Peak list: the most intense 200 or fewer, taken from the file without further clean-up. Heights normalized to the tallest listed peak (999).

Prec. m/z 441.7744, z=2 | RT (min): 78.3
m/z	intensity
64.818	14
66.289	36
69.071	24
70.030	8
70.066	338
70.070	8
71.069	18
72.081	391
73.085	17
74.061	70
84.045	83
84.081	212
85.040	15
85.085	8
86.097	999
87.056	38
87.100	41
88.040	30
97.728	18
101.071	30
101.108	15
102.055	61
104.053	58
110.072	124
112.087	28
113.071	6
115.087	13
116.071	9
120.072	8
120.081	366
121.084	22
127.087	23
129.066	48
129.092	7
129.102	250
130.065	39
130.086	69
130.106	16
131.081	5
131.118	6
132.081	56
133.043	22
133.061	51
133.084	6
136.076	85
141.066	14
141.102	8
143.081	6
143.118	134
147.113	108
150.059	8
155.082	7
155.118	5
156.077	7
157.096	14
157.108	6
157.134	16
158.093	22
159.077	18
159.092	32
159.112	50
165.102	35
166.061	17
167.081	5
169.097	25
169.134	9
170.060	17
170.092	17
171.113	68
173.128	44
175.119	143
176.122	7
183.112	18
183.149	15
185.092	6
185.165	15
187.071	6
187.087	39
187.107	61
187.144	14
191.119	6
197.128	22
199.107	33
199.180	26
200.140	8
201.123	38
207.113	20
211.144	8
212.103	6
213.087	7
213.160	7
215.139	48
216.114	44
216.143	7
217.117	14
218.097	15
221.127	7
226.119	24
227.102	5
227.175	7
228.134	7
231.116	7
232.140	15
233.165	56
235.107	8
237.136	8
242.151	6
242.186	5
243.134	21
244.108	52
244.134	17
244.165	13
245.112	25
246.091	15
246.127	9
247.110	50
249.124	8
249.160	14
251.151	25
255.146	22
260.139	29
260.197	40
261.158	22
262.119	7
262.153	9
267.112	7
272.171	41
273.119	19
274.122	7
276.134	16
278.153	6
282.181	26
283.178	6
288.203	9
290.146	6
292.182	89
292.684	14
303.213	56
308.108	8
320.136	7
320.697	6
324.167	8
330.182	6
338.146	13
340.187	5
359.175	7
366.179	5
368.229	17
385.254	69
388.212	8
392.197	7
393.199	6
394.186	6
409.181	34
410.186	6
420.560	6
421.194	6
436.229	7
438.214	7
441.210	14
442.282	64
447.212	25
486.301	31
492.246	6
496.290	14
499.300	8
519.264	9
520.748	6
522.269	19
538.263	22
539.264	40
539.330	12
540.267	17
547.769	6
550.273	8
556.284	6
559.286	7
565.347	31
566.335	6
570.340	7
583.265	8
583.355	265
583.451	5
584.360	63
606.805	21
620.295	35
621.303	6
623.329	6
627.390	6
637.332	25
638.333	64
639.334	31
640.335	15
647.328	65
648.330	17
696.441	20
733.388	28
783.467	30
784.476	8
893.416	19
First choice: VSLPTPLR
Probability correct: 98%
Other contenders: nothing close
PTMs: none; Chemical formula: C40H71N11O11; Calculated monoisotopic mass: 881.5335 Da; Bonds covered: 7 of 7; Protein: 8-oxo-dGDP phosphatase NUDT18 (Nudt18, Q3U2V3); Precursor neutral mass: 881.534 Da
Identified fragments:
y1 175.119
y2 288.203
y3 385.254
y4 486.301
y5 583.355
y5²⁺ 292.182
y6 696.441
y7 783.467
b2 187.107
y1-H2O 157.108
y1-NH3 158.093
y3-NH3 368.229
y5-H2O 565.347
y5-NH3 566.335
y5-H2O²⁺ 283.178
b2-H2O 169.097
b3-H2O 282.181
a2 159.112
int PT-CO 171.113
int SL-CO 173.128
int SL-H2O 183.112
int LP-CO 183.149
int PT 199.107
int SL 201.123
int LP 211.144
imm P 70.066
imm V 72.081
imm T 74.061
imm L/I 86.097
imm R-NH3 112.087
imm P M+1 71.069
imm V M+1 73.085
imm L/I M+1 87.100
y1 M+1 176.122
y5²⁺ M+1 292.684
y5 M+1 584.360
y7 M+1 784.476

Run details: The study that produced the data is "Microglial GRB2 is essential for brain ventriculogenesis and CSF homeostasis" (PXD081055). The sample originates from Mus musculus. Experimental condition: material: whole brain; genotype: wild type (Grb2 fl/fl control). The digestion used trypsin. Acquisition: HCD on Q Exactive Plus.